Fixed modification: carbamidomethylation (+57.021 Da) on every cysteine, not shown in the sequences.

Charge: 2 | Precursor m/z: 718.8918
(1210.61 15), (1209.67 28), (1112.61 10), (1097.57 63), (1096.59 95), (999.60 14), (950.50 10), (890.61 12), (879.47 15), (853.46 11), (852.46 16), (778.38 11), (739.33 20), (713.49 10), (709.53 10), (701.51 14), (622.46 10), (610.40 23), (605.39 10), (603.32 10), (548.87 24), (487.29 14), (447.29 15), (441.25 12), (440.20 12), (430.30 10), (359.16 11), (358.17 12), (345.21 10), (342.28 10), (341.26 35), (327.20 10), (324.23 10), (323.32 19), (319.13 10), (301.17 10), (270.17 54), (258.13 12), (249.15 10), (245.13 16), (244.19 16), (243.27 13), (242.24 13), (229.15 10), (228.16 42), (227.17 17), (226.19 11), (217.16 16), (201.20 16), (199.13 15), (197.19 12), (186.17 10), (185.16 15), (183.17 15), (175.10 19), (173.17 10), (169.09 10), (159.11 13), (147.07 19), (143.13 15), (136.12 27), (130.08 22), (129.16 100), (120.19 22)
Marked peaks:
m/z 120.19: Imm-F
m/z 129.16: y1-H2O
m/z 136.12: Imm-Y
m/z 147.07: y1
m/z 228.16: b2
m/z 244.19: y2-H2O
m/z 301.17: y3-H2O
m/z 319.13: y3
m/z 323.32: b3-H2O
m/z 341.26: b3
m/z 447.29: y4
m/z 548.87: y9²⁺
m/z 605.39: y10²⁺
m/z 610.40: y5
m/z 739.33: y6
m/z 852.46: y7
m/z 853.46: y7 13C
m/z 999.60: y8
m/z 1096.59: y9
m/z 1097.57: y9 13C
m/z 1209.67: y10
m/z 1210.61: y10 13C
Putative IDs:
1. VKLPFIEYQGDK	very strong, 99%
Molecular formula: C68H105N15O19; Explained intensity: 53%; Cleavages seen: 9 of 11; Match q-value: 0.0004; Species: Exaiptasia diaphana; Observed mass: 1435.769 Da

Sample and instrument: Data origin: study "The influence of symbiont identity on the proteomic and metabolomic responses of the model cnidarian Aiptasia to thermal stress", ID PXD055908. Species: Exaiptasia diaphana. Recorded for this sample: material: host tissue fraction (symbionts removed). Proteins were digested with trypsin. Fragmentation: HCD; instrument: Orbitrap Fusion Lumos. Fragment tolerance: 0.5 m/z.